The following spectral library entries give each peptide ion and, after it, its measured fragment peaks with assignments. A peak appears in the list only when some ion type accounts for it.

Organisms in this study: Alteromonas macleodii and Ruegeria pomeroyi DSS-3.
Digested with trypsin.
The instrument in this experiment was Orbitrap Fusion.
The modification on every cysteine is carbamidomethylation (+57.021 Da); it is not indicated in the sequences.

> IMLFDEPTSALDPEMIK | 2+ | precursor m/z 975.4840
[1705.83,5] [y15]  [1592.75,11] [y14]  [1446.68,15] [y13 iso1]  [1445.68,15] [y13]  [1330.65,8] [y12]  [1201.61,58] [y11]  [1104.57,6] [y10]  [1003.52,9] [y9]
[916.48,6] [y8]  [845.45,8] [y7]  [732.36,16] [y6]  [617.33,100] [y5]  [601.31,7] [y11²⁺]  [585.29,17] [int PTSALD]  [507.23,7] [int MLFD]  [505.23,7] [int LFDE]
[489.20,7] [int FDEP]  [471.23,7] [int PEMI]  [392.14,11] [int FDE]  [391.24,10] [y3]  [376.19,19] [int LFD]  [358.21,19] [b3]  [358.14,16] [int PEM]  [342.13,6] [int DEP]
[263.10,9] [int FD]  [261.16,9] [int LF]  [260.20,6] [y2]  [245.13,80] [b2]  [245.08,9] [int DE]  [233.16,12] [int LF-CO]  [227.10,13] [int EP]  [217.14,55] [a2]
Estimated probability: 99%

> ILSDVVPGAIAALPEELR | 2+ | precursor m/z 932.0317
[1636.89,2] [y16]  [1335.76,11] [y13]  [1236.69,100] [y12]  [1139.64,4] [y11]  [1011.58,6] [y9]  [898.50,8] [y8]  [827.46,5] [y7]  [756.42,3] [y6]
[643.34,10] [y5]  [618.85,2] [y12²⁺]  [528.30,11] [b5]  [510.29,2] [b5-H2O]  [500.31,6] [a5]  [481.28,3] [int PGAIAA]  [429.23,6] [b4]  [415.22,17] [int LSDV]
[401.20,10] [int SDVV]  [339.20,3] [int PGAI]  [316.15,6] [int LSD]  [314.17,2] [int DVV]  [302.13,13] [int SDV]  [288.20,4] [y2]  [227.18,6] [b2]  [226.12,4] [int PGA]
[199.18,5] [a2]  [175.12,3] [y1]
Estimated probability: 99%